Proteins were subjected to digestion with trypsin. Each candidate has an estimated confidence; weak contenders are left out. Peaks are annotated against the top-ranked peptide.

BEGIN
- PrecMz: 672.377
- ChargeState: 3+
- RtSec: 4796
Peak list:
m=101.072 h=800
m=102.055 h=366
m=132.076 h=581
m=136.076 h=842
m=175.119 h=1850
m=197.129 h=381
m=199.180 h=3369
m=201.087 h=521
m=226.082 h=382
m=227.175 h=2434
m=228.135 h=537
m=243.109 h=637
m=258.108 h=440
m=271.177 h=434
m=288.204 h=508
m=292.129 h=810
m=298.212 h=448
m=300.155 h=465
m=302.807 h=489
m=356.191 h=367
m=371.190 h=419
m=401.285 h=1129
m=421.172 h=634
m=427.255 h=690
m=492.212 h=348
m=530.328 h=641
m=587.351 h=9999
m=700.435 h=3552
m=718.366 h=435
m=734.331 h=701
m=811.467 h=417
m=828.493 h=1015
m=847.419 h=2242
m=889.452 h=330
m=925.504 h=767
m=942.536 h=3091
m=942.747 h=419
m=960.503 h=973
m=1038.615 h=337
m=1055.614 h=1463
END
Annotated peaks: 101.07 = imm. Q; 102.06 = imm. E; 136.08 = imm. Y; 175.12 = y1; 199.18 = a2; 201.09 = internal AE; 227.18 = b2; 228.14 = internal LN; 243.11 = internal NQ; 258.11 = internal QE; 271.18 = y2-NH3; 288.20 = y2; 292.13 = internal YQ; 298.21 = b3; 300.16 = internal IGE; 356.19 = internal LNQ; 371.19 = internal QEI; 401.29 = y3; 421.17 = internal EYQ; 427.26 = b4; 530.33 = y4; 587.35 = y5; 700.44 = y6; 811.47 = y7-NH3; 828.49 = y7; 847.42 = b7; 925.50 = y8-NH3; 942.54 = y8; 960.50 = b8; 1055.61 = y9
Putative peptide: LLAEYQEILNQIGELIR (99%)
Molecular formula: C91H151N23O28 | Monoisotopic mass: 2014.1099 Da | Share of listed intensity explained: 90% | Backbone bonds with an ion: 13 of 16 | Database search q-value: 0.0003 | Order not fixed by the main ion series: Y5-E7